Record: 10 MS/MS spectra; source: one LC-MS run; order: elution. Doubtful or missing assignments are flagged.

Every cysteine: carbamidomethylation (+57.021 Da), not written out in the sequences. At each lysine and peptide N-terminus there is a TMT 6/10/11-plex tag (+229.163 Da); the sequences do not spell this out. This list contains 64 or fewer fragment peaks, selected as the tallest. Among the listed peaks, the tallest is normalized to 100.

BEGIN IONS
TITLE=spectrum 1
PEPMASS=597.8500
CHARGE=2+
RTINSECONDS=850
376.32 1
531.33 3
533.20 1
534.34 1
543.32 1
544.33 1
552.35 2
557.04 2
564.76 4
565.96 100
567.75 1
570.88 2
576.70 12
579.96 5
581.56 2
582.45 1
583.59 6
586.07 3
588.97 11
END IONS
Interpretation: M(+15.99)GGTQVK, probability 60%
Ion assignments: 588.97 prec-H2O++

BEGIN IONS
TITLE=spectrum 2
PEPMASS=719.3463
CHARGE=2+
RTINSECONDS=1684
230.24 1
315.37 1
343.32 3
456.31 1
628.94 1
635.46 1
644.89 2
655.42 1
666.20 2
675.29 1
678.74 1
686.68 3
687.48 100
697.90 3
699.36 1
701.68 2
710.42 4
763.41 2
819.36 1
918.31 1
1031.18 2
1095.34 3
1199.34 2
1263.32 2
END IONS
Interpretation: IIM(+15.99)CPQCDR, probability 90%
Theoretical neutral mass: 1436.6777 Da
Ion assignments: 1095.34 y8; 343.32 b1; 456.31 b2; 763.41 b4; 710.42 prec-H2O++

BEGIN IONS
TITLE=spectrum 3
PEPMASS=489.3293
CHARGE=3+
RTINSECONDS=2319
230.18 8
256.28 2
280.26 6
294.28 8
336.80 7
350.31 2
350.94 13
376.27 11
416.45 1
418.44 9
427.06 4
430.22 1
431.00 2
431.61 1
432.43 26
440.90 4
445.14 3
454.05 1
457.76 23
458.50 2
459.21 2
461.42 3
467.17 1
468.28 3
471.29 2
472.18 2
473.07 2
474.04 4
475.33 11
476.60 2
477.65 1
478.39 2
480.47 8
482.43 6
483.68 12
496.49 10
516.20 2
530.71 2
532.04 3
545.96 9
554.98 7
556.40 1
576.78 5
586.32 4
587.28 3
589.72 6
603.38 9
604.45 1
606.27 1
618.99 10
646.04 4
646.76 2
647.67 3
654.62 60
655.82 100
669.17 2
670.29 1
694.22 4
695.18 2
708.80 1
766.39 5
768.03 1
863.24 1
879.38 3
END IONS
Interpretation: KSFLGVK, probability 70% or KSFIGVK, probability 15%
Mass alone cannot separate the I and L versions.
Ion assignments, taking the likeliest candidate: 376.27 y1; 475.33 y2; 294.28 b1++; 496.49 b5++; 545.96 b6++; 483.68 prec-H2O+++

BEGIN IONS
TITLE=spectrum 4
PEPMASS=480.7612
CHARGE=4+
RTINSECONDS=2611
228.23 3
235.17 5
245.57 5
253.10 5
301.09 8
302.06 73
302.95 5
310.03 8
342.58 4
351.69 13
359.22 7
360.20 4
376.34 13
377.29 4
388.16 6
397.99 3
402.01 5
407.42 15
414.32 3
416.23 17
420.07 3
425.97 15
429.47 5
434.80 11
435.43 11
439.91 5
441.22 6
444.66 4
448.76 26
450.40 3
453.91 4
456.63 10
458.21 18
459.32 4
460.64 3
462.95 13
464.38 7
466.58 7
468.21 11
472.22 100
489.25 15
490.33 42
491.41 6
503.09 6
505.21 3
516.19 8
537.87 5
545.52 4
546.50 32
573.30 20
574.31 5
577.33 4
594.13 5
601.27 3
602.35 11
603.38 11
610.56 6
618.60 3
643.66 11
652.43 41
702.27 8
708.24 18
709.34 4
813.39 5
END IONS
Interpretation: ADIAMVICDTPQK, probability 60%
Ion assignments: 376.34 y1; 702.27 y4; 351.69 y4++; 489.25 y6++; 301.09 b1; 416.23 b2; 472.22 b7++; 388.16 a2; 377.29 y1 isotope

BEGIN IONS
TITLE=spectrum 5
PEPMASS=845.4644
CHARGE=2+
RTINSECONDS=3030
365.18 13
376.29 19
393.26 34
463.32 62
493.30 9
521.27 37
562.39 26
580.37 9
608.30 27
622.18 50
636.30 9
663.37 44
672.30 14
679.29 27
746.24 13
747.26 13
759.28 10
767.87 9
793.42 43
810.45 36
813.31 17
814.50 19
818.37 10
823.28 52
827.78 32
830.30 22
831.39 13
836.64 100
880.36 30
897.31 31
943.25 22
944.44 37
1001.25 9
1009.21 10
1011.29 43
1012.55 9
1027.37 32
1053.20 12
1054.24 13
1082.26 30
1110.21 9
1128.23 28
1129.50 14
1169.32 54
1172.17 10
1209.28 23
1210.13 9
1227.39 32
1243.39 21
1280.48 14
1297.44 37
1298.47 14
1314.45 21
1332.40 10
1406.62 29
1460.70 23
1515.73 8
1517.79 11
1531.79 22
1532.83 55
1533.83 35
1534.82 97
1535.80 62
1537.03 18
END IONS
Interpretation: YQSANSFTVSK, probability 99%
Theoretical neutral mass: 1688.9139 Da
Ion assignments: 376.29 y1; 463.32 y2; 562.39 y3; 663.37 y4; 810.45 y5; 897.31 y6; 1011.29 y7; 1082.26 y8; 1169.32 y9; 1297.44 y10; 393.26 b1; 521.27 b2; 608.30 b3; 679.29 b4; 793.42 b5; 880.36 b6; 1027.37 b7; 1128.23 b8; 1227.39 b9; 1314.45 b10; 1280.48 y10-NH3; 365.18 a1; 493.30 a2; 580.37 a3; 836.64 prec-H2O++; 1298.47 y10 isotope

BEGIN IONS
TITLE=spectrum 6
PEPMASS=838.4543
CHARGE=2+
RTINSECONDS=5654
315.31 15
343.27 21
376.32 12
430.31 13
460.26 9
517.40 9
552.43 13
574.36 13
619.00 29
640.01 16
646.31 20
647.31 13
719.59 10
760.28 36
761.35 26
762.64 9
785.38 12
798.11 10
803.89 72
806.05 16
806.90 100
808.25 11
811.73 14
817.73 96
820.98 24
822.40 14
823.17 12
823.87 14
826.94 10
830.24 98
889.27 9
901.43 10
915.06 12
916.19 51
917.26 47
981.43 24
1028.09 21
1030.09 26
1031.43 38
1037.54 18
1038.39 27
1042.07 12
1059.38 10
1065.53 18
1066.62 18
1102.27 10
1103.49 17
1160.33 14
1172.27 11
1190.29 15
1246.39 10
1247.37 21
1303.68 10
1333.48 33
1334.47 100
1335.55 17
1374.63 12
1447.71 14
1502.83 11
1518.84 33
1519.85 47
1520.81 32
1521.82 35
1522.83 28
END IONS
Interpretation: ISSENGVWSIAAGR, probability 99%
Theoretical neutral mass: 1674.8892 Da
Ion assignments: 574.36 y6; 916.19 y9; 1246.39 y12; 1333.48 y13; 343.27 b1; 517.40 b3; 646.31 b4; 1102.27 b8; 315.31 a1; 430.31 b2 or y8++; 760.28 y7 or b5; 830.24 prec-NH3++

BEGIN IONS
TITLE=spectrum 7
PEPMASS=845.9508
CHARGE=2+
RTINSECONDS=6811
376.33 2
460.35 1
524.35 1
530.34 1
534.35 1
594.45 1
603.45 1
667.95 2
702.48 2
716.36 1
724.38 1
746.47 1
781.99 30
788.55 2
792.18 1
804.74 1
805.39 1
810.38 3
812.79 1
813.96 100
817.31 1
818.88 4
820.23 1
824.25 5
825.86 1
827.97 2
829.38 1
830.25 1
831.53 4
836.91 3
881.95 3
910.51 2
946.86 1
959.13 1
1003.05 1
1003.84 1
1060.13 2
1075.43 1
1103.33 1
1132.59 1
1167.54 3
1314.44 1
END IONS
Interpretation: M(+15.99)FPFIM(+15.99)EGTK, probability 90%
Theoretical neutral mass: 1689.8876 Da
Ion assignments: 810.38 y5; 1167.54 y8; 836.91 prec-H2O++

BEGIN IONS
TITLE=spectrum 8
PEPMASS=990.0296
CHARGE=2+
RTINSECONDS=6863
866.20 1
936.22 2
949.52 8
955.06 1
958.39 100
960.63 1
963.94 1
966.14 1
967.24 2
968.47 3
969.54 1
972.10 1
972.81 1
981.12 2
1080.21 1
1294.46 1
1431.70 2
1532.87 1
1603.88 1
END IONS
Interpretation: M(+15.99)ATHTLITGLEEYVR, probability 60%
Ion assignments: 949.52 y8-NH3

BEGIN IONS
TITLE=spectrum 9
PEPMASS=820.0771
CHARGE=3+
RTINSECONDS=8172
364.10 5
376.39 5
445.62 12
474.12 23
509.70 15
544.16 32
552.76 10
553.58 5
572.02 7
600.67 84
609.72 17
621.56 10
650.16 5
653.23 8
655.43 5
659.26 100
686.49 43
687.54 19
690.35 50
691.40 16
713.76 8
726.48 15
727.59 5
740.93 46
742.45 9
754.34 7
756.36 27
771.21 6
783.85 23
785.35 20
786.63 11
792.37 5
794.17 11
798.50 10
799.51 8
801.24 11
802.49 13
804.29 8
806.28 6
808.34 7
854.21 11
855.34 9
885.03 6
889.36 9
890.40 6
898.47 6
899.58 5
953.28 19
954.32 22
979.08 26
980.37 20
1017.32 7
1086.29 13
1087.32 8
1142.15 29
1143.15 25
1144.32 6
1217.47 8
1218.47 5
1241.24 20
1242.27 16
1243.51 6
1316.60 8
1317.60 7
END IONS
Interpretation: LAIQAYGASIVYCEPSDESR, probability 90%
Theoretical neutral mass: 2457.2049 Da
Ion assignments: 690.35 y6; 979.08 y8; 1142.15 y9; 1241.24 y10; 621.56 y10++; 785.35 y14++; 655.43 b4; 889.36 b6; 1017.32 b8; 552.76 b9++; 1217.47 b10; 609.72 b10++; 1316.60 b11; 659.26 b11++; 885.03 b14++; 1086.29 b9-H2O; 691.40 y6 isotope; 890.40 b6 isotope; 1087.32 b9-H2O isotope; 1143.15 y9 isotope; 1218.47 b10 isotope; 1242.27 y10 isotope; 1317.60 b11 isotope

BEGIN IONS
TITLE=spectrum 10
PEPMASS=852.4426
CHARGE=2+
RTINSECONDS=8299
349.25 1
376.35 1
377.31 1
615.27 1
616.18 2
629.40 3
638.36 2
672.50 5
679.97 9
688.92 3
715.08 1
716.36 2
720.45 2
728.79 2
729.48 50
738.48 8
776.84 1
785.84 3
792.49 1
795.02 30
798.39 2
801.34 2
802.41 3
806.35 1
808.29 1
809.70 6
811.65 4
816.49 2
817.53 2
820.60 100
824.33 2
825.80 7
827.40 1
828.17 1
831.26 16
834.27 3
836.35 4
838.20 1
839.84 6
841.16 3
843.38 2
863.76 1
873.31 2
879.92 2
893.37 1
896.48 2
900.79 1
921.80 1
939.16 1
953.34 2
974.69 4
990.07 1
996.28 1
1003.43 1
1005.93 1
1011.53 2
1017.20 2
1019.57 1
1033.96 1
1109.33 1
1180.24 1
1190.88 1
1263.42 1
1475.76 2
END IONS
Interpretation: FM(+15.99)ATQCFATLIR, probability 65%
Ion assignments: 720.45 y6; 843.38 prec-H2O++

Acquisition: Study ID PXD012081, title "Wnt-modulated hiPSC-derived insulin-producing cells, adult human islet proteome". The origin of the sample is Homo sapiens. The sample: run type: fraction series; material: hiPSC-derived pancreatic endocrine cells and adult pancreatic islets (mixed in TMT pool); extract: basic pH reversed-phase peptide fraction. Cleavage enzyme: trypsin. Fragmentation was carried out by CID, with Orbitrap Fusion as the instrument. Fragment tolerance: 0.5 m/z.